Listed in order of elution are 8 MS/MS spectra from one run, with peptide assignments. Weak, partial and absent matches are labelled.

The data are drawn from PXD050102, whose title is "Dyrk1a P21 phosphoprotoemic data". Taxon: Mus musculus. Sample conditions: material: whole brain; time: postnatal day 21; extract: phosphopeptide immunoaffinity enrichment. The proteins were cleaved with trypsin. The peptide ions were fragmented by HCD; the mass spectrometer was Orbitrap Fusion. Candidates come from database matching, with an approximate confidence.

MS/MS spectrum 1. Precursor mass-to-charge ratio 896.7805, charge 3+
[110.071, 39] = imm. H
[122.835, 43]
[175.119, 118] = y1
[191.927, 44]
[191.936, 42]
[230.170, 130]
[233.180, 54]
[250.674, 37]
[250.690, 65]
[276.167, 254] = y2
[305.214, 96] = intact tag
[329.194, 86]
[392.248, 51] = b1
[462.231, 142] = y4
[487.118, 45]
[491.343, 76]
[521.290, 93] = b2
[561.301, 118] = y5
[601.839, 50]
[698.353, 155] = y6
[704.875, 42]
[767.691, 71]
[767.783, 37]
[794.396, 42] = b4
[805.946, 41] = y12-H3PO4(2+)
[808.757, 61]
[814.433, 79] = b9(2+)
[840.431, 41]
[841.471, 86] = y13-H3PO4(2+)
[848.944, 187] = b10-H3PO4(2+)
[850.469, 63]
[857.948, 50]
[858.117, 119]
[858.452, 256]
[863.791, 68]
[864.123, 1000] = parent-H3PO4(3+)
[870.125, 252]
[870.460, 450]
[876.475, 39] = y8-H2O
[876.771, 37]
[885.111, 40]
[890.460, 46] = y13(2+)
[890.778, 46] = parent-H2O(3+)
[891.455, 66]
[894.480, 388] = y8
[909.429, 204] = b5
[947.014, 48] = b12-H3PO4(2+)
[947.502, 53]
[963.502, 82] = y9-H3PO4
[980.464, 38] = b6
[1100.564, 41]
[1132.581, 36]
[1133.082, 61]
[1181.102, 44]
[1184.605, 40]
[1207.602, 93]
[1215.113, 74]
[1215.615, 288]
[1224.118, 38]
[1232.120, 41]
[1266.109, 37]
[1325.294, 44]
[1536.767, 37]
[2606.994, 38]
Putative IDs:
1. (tmtpro)-SEWSDASQK(tmtpro)S(ph)PVHVGETR (confidence 0.99)
Chemical formula: C100[13C]14H181N28[15N]4O40P
Theoretical neutral mass: 2687.3202 Da
Error: -0.2 ppm
Intensity explained: 51%
Precursor neutral mass: 2687.320 Da

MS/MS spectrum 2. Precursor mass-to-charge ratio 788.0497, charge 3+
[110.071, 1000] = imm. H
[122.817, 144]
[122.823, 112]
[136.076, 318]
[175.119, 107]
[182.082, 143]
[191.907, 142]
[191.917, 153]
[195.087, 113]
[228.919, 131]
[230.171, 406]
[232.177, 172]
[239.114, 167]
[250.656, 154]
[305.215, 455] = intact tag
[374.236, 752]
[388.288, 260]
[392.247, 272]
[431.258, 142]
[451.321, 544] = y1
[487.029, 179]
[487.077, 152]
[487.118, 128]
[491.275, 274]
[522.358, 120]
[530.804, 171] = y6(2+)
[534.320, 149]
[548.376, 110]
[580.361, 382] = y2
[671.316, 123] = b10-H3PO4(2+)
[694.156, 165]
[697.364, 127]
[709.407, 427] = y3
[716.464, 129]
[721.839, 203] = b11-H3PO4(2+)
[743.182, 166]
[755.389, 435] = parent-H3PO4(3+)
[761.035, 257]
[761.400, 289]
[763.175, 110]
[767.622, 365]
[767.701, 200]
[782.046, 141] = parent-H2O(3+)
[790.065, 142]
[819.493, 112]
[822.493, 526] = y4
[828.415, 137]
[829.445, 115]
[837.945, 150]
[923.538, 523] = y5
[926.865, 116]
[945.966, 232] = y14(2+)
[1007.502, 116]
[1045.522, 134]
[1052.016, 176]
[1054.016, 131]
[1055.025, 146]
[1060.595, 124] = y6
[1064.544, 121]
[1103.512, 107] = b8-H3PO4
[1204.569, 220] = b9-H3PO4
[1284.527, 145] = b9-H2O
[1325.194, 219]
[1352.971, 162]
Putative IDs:
1. (tmtpro)-S(ph)PSESAEETHTLEEK(tmtpro) (confidence 0.70)
2. (tmtpro)-SPS(ph)ESAEETHTLEEK(tmtpro) (confidence 0.20)
3. (tmtpro)-SPSES(ph)AEETHTLEEK(tmtpro) (confidence 0.10)
Positional isomers that this scan does not fully resolve.
Precursor neutral mass: 2361.127 Da

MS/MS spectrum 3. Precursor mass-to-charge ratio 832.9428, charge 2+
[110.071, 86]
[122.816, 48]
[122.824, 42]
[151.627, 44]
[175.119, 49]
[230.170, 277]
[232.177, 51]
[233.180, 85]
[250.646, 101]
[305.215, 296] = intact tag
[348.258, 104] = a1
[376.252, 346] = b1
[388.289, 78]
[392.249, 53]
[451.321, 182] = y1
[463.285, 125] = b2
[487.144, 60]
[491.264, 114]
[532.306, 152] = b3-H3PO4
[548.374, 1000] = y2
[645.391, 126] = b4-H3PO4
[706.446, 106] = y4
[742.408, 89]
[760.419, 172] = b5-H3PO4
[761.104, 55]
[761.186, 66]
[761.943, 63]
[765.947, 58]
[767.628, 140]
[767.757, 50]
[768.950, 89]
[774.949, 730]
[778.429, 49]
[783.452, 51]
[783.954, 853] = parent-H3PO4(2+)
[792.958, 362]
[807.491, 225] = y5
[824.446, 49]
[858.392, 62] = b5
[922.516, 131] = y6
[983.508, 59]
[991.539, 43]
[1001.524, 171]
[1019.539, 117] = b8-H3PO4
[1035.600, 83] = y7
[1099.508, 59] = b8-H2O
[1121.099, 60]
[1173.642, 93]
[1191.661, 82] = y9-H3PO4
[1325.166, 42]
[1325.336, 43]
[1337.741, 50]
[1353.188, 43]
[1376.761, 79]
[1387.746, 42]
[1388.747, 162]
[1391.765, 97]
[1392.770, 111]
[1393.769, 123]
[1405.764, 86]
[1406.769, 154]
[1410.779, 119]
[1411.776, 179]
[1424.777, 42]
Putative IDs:
1. (tmtpro)-ASS(ph)IDTGTPK(tmtpro) (confidence 0.98)
Chemical formula: C56[13C]14H120N13[15N]4O26P
Theoretical neutral mass: 1663.8679 Da
Error: +1.9 ppm
Intensity explained: 47%
Precursor neutral mass: 1663.871 Da

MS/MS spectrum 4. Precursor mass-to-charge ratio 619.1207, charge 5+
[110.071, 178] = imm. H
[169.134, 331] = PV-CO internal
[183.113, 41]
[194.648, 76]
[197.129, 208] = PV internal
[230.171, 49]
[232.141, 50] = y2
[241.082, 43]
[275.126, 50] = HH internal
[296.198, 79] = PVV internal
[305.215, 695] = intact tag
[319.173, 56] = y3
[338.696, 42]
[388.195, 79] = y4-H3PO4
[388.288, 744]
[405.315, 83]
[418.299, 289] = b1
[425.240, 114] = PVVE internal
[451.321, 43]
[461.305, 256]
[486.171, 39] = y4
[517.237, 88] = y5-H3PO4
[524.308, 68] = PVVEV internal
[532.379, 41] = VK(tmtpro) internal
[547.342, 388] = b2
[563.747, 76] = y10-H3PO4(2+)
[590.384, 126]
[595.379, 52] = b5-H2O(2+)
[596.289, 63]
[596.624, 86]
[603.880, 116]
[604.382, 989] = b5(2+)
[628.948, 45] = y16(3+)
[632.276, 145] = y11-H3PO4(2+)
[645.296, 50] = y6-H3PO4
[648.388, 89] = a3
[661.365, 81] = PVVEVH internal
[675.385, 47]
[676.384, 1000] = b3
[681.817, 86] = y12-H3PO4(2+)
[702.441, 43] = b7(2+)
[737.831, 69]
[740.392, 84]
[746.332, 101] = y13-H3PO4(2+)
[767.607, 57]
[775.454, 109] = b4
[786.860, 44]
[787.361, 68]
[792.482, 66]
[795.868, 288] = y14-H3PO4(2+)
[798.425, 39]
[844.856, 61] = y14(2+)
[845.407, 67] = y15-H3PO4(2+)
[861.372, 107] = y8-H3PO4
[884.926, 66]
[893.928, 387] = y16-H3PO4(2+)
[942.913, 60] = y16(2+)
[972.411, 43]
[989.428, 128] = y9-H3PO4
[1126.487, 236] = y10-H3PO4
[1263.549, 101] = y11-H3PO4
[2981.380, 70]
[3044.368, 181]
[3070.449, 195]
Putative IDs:
1. (tmtpro)-LEEVK(tmtpro)PVVEVHHQSEQES(ph)SGR (confidence 0.90)
2. (tmtpro)-LEEVK(tmtpro)PVVEVHHQSEQESS(ph)GR (confidence 0.05)
Positional isomers that this scan does not fully resolve.
Chemical formula: C117[13C]14H214N33[15N]4O46P
Theoretical neutral mass: 3090.5632 Da
Error: +1.3 ppm
Intensity explained: 72%
Precursor neutral mass: 3090.567 Da

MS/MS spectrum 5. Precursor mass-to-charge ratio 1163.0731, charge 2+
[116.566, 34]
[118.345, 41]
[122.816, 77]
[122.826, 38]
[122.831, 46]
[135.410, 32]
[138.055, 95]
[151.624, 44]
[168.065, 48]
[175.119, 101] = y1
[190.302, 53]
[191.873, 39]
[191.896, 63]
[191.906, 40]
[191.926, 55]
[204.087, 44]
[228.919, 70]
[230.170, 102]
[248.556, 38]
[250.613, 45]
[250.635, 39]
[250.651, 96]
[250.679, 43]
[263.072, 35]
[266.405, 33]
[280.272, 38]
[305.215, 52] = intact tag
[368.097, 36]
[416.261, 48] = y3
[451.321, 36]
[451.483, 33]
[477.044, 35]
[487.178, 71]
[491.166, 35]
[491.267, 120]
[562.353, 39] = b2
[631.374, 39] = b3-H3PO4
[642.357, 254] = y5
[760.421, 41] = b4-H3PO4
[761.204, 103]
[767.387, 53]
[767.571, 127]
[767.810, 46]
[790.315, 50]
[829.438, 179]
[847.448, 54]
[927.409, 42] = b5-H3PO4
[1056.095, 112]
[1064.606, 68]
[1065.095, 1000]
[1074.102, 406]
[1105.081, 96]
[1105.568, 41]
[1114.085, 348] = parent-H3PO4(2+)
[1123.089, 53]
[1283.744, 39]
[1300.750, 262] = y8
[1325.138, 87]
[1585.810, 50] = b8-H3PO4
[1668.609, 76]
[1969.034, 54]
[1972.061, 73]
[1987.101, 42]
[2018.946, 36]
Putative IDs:
1. (ac)-SK(tmtpro)S(ph)ES(ph)PK(tmtpro)EPEQLR (confidence 0.90)
2. (ac)-S(ph)K(tmtpro)SES(ph)PK(tmtpro)EPEQLR (confidence 0.05)
Positional isomers that this scan does not fully resolve.
Chemical formula: C81[13C]14H161N21[15N]4O37P2
Theoretical neutral mass: 2324.1312 Da
Error: +0.2 ppm
Intensity explained: 22%
Precursor neutral mass: 2324.132 Da

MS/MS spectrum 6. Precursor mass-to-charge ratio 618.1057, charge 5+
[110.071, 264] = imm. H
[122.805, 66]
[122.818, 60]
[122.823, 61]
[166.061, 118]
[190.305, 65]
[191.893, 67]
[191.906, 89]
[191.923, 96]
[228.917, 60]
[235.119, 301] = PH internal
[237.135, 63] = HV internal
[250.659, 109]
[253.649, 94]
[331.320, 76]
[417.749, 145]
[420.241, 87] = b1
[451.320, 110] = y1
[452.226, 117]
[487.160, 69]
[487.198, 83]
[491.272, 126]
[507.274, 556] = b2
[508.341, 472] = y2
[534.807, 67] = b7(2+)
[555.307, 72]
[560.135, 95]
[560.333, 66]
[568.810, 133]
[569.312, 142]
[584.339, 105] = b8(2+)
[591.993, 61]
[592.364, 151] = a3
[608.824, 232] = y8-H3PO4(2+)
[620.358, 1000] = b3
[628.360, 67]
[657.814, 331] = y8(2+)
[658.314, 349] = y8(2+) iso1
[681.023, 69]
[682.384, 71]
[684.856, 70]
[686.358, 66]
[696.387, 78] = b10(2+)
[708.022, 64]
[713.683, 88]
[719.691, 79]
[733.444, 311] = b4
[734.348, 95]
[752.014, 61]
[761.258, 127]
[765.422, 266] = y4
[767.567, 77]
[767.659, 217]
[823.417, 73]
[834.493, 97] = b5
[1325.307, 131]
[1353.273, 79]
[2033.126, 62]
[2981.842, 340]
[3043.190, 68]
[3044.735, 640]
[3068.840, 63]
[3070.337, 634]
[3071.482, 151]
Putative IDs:
1. (tmtpro)-DSLITPHVSHLST(ph)PRES(ph)PC(cam)GK(tmtpro) (confidence 0.90)
2. (tmtpro)-DSLITPHVSHLS(ph)TPRES(ph)PC(cam)GK(tmtpro) (confidence 0.10)
Positional isomers that this scan does not fully resolve.
Chemical formula: C114[13C]14H212N32[15N]4O45P2S
Theoretical neutral mass: 3085.4954 Da
Error: -1.1 ppm
Intensity explained: 47%
Precursor neutral mass: 3085.492 Da

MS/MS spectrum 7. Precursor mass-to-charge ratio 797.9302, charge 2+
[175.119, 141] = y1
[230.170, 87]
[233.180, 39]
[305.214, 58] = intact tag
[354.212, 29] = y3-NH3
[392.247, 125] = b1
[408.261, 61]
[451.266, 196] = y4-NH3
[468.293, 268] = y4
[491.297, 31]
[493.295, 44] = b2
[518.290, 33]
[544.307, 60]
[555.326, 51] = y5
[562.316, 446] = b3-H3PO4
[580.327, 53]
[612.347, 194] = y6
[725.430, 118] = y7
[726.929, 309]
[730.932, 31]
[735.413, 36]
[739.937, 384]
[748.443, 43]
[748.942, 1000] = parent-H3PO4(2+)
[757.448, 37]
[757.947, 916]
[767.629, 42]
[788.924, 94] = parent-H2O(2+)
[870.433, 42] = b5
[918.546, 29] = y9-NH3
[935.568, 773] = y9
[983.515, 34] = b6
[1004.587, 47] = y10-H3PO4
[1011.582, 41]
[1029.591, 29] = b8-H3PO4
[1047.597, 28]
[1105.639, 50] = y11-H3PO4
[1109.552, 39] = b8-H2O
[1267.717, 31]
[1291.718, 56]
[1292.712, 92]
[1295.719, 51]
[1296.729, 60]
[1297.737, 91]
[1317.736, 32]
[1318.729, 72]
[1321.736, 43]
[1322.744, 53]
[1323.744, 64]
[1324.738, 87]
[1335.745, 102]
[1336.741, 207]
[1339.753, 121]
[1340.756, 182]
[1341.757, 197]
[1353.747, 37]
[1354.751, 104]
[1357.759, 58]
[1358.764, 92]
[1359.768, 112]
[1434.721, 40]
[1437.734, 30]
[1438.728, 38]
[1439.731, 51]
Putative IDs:
1. (tmtpro)-STS(ph)PIIGSPPVR (confidence 0.99)
Chemical formula: C61[13C]7H117N16[15N]2O23P
Theoretical neutral mass: 1593.8452 Da
Error: +0.4 ppm
Intensity explained: 47%
Precursor neutral mass: 1593.846 Da

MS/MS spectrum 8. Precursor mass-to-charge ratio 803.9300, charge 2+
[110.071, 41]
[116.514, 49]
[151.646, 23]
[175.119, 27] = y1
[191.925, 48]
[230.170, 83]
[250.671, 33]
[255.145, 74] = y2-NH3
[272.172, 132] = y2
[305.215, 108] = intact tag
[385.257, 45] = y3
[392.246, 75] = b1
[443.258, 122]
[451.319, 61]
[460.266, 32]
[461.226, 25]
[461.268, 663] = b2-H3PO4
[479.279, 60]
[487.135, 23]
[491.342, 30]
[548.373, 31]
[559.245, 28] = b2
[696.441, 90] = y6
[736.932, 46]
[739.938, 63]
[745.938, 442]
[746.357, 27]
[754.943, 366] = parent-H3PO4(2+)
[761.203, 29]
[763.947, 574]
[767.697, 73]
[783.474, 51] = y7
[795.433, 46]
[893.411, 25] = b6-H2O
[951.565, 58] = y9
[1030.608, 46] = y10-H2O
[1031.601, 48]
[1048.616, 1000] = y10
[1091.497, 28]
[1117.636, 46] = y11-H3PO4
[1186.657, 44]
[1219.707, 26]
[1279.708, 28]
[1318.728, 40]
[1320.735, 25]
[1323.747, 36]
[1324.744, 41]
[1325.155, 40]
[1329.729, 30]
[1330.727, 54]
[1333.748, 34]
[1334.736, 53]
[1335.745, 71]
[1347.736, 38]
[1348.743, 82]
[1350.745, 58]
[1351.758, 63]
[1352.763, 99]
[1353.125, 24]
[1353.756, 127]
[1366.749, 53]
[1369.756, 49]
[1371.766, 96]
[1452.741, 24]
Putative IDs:
1. (tmtpro)-SS(ph)PPASPTIIPR (confidence 0.99)
Chemical formula: C62[13C]7H117N16[15N]2O23P
Theoretical neutral mass: 1605.8452 Da
Error: +0.1 ppm
Intensity explained: 46%
Precursor neutral mass: 1605.845 Da